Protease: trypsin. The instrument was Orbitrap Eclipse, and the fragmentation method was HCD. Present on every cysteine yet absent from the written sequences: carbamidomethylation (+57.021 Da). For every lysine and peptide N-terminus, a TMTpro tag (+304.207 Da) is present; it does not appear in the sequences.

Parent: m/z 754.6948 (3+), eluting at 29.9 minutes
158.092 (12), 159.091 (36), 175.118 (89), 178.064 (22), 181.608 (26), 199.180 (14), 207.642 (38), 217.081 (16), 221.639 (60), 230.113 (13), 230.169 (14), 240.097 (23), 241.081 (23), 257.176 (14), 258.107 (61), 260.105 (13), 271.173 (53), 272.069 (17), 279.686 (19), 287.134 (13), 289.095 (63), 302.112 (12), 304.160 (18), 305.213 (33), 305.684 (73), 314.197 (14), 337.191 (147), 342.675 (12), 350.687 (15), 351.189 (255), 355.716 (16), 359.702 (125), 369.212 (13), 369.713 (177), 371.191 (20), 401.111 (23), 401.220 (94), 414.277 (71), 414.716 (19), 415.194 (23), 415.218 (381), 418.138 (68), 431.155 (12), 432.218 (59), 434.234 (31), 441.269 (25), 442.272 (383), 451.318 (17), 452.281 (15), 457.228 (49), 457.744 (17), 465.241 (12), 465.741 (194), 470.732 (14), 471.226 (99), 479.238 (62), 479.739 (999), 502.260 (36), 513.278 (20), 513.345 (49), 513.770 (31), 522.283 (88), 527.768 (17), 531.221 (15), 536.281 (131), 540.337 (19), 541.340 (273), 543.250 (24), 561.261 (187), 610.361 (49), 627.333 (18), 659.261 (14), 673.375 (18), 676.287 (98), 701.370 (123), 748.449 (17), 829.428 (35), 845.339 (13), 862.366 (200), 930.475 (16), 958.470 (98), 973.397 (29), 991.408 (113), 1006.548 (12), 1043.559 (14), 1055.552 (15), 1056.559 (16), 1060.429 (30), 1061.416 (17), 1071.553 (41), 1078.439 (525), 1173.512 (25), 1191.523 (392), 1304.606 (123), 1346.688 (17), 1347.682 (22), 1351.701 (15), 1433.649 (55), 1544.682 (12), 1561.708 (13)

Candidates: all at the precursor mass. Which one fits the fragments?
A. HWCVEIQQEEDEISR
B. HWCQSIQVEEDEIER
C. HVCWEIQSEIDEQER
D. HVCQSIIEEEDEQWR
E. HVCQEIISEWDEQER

E, that is, HVCQEIISEWDEQER. Matches (b and y ions) = 3 for A, 4 for B, 12 for C, 13 for D and 24 for E.

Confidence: confident
Explained peaks:
158.092  y1-17
159.091  Imm-W
175.118  y1
217.081  int SE
221.639  b1^2
230.113  int QE-28
240.097  int QE-18
258.107  int QE
260.105  int VC
271.173  b2^2
287.134  y2-17
289.095  int CQ
302.112  int WD
304.160  y2
305.213  whole tag
351.189  b3^2
371.191  int QEI
414.277  a1
415.194  y3-17
415.218  b4^2
418.138  int CQE
431.155  int EWD
432.218  y3
442.272  b1
470.732  b5-18^2
471.226  b5-17^2
479.739  b5^2
513.345  a2
527.768  b6-17^2
531.221  int CQEI
536.281  b6^2
541.340  b2
543.250  y4-18
561.261  y4
627.333  b8-18^2
659.261  y5-17
673.375  a3
676.287  y5
701.370  b3
829.428  b4
845.339  y6-17
862.366  y6
930.475  a5
958.470  b5
973.397  y7-18
991.408  y7
1043.559  a6
1060.429  y8-18
1061.416  y8-17
1071.553  b6
1078.439  y8
1173.512  y9-18
1191.523  y9
1304.606  y10
1433.649  y11
1544.682  y12-17
1561.708  y12